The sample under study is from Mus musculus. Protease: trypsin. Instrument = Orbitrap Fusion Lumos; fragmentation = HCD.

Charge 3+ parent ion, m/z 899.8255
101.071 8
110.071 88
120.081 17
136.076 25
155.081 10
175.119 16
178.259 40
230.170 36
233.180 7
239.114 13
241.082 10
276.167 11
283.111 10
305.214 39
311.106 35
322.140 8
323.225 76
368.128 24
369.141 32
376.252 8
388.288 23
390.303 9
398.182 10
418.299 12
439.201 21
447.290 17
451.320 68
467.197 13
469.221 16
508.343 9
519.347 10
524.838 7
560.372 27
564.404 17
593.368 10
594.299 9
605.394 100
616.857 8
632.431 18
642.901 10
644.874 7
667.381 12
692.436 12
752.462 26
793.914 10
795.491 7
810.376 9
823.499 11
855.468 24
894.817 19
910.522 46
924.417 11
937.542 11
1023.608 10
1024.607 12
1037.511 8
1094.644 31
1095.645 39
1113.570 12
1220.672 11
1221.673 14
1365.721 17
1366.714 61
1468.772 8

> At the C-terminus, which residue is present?
R, arginine.

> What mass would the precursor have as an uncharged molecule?
Multiplying (m/z − 1.00728) by 3 gives a neutral mass of 2696.455 Da.

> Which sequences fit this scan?
(tmtpro)-LTLYDIAHTPGVAADLSHIETR
Assignment confidence: 99%
Runners-up: none

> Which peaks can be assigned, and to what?
110.071: Imm-H, 910.522: b5, 305.214: tag ion, 1095.645: b7 isotope, 1094.644: b7, 136.076: Imm-Y, 855.468: y7, 632.431: b3, 1365.721: y13, 175.119: y1, 418.299: b1, 1024.607: b6 isotope, 276.167: y2, 1023.608: b6, 519.347: b2, 390.303: a1, 795.491: b4

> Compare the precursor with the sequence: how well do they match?
Compared with the calculated m/z (899.8225), the error amounts to +3.3 ppm.

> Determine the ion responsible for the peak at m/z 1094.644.
Peak m/z 1094.644 -> b7: the first 7 residues (LTLYDIA), charge 1+.